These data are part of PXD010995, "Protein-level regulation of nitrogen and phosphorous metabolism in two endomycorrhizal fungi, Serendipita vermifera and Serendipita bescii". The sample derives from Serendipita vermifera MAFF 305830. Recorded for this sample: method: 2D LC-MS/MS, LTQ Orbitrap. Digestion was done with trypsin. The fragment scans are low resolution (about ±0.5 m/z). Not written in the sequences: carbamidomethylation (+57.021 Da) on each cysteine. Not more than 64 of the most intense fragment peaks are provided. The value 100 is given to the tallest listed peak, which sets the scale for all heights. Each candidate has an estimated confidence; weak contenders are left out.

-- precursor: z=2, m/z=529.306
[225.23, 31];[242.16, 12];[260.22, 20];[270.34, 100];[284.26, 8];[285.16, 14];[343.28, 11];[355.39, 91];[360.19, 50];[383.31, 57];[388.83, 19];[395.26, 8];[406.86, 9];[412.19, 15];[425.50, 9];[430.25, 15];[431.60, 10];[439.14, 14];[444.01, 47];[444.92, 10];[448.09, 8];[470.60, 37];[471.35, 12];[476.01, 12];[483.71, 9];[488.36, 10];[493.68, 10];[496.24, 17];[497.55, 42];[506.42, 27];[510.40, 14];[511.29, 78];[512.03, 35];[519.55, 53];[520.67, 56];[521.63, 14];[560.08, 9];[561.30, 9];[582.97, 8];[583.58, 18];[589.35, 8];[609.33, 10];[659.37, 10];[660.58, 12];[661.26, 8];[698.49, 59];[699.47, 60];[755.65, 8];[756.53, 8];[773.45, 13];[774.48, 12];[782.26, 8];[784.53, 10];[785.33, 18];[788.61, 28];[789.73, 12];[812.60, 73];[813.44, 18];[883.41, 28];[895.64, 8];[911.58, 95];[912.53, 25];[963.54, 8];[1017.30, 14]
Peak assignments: y3 = 360.19; y6 = 659.37; b3 = 284.26; b7 = 698.49; b8 = 755.65; b9 = 883.41; y2-H2O = 285.16; b6-H2O = 609.33; precursor-H2O^2 = 520.67
Best candidate: AVIN(+0.98)VEAGKR (0.50); another sequence or form (0.50)